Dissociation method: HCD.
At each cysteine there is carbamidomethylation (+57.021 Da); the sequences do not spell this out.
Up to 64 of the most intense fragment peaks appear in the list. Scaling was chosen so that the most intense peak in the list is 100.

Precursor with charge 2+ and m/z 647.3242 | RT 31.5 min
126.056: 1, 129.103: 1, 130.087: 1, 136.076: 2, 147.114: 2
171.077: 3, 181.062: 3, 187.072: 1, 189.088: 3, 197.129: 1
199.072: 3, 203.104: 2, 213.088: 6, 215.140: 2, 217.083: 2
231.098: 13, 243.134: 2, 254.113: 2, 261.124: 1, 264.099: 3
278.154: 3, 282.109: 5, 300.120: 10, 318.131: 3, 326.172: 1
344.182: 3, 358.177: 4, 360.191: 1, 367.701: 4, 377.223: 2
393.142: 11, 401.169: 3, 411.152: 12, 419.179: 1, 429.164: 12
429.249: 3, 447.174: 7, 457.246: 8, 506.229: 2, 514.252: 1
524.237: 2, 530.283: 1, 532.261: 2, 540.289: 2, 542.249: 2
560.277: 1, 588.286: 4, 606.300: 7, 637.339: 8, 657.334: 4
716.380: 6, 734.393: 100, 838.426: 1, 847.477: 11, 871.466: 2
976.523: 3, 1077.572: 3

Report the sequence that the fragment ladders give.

A precursor at m/z 647.3242 with charge 2+ means a neutral mass of 1292.634 Da.

We read the y series from the C-terminus, starting from water plus a proton (19.018):
y1 147.114: +128.096 = K
y2 278.154: +131.040 = M
y3 377.223: +99.069 = V
y4 540.289: +163.066 = Y
y5 637.339: +97.050 = P
y6 734.393: +97.054 = P
y7 847.477: +113.084 = L/I
y8 976.523: +129.046 = E
y9 1077.572: +101.049 = T
Taking the last y ion from MH+ leaves 216.07 = possibly D + T, or E + S (order not shown)

The b series is read from the N-terminus and starts from a proton (1.007):
b2 217.083: +216.076 = possibly D + T, or E + S (order not shown)
b3 318.131: +101.048 = T
b4 447.174: +129.043 = E

Result: <216.076>TELPPYVMK, incomplete where a mass is shown. Any L could be I.

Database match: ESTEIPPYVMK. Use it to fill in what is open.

216.076 Da is ES, whose residues add up to 216.075.
Peptide mass: 1292.632 Da (calculated).

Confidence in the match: 99%
Fragment ions:
734.39  y6
231.10  internal-TE
429.16  b4-H2O
847.48  y7
300.12  b3-H2O
457.25  internal-PPYV
637.34  y5
447.17  b4
213.09  internal-TE-H2O
358.18  internal-PPY
588.29  internal-PPYVM
367.70  y6 2+
199.07  b2-H2O
278.15  y2
976.52  y8
1077.57  y9
318.13  b3
189.09  a2
344.18  internal-TEI
203.10  internal-TE-CO
136.08  imm. Y
217.08  b2
243.13  internal-EI
377.22  y3
542.25  b5-H2O
147.11  y1
540.29  y4
215.14  internal-EI-CO
261.12  y2-NH3
129.10  y1-H2O
360.19  internal-PYV
419.18  a4
326.17  internal-TEI-H2O
130.09  y1-NH3
530.28  y9-H2O 2+